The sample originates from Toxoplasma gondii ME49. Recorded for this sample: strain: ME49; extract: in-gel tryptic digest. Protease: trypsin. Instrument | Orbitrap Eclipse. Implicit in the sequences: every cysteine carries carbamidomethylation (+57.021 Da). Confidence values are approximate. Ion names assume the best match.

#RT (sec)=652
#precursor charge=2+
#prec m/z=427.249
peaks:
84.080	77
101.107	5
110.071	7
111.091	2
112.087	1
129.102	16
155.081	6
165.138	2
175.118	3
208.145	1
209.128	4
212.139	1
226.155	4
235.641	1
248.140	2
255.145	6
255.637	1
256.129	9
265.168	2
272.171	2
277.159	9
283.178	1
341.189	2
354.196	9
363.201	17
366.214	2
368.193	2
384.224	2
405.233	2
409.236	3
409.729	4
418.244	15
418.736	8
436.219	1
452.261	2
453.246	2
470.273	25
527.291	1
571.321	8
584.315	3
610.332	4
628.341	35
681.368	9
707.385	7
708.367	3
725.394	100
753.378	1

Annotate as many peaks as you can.
175.118 (y1), 272.171 (y2), 470.273 (y4), 235.641 (y4^2), 571.321 (y5), 628.341 (y6), 725.394 (y7), 363.201 (y7^2), 226.155 (b2), 283.178 (b3), 384.224 (b4), 255.145 (y2-17), 452.261 (y4-18), 453.246 (y4-17), 277.159 (y5-18^2), 610.332 (y6-18), 707.385 (y7-18), 708.367 (y7-17), 354.196 (y7-18^2), 208.145 (b2-18), 209.128 (b2-17), 265.168 (b3-18), 366.214 (b4-18), 101.107 (a1), 418.244 (precursor-18^2), 418.736 (precursor-17^2), 155.081 (int(PG)), 256.129 (int(PGT)), 84.080 (imm. K-17), 112.087 (imm. R-17)

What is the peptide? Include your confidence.
KPGTPTPR
Confidence in the match: 99%
Other contenders: none in contention